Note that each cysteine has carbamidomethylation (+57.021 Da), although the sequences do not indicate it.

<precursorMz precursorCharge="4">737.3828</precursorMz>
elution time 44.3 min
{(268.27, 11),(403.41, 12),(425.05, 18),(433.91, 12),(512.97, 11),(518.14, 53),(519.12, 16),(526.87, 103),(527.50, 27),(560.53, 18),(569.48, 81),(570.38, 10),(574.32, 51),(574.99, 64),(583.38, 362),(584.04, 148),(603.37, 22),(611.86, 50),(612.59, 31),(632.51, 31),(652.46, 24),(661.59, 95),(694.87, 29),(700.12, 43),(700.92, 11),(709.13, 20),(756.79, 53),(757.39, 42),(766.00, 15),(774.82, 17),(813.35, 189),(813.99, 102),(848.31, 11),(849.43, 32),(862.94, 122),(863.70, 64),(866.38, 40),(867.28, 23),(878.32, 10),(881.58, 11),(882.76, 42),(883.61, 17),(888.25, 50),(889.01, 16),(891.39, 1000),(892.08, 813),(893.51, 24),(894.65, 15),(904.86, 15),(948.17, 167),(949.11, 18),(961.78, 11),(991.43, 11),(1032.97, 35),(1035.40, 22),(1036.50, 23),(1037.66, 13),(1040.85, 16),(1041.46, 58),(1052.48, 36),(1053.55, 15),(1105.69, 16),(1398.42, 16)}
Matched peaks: 700.12 is y13^2, 756.79 is y14^2 +N, 813.35 is y15^2 +I, 862.94 is y16^2 +V, 891.39 is y17^2 +G, 948.17 is y18^2 +I, 632.51 is y18^3, 888.25 is y25^3, 866.38 is b8, 1052.48 is b9 +W, 526.87 is b9^2, 583.38 is b10^2 +I, 611.86 is b11^2 +G, 661.59 is b12^2 +V, 849.43 is b8-17, 1035.40 is b9-17, 867.28 is b8 13C, 1053.55 is b9 13C
Hits:
1. QRPGQGLEWIGVINPGSGGTNYNEKFK [90%]
Modified residues: none; Share of listed intensity explained: 54%; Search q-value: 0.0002; Observed mass: 2945.502 Da

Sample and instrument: Taxonomy: Mus musculus. The proteins had been digested by trypsin. Instrument: LTQ Orbitrap Discovery; fragmentation: CID. Expect fragment mass errors of up to 0.5 m/z.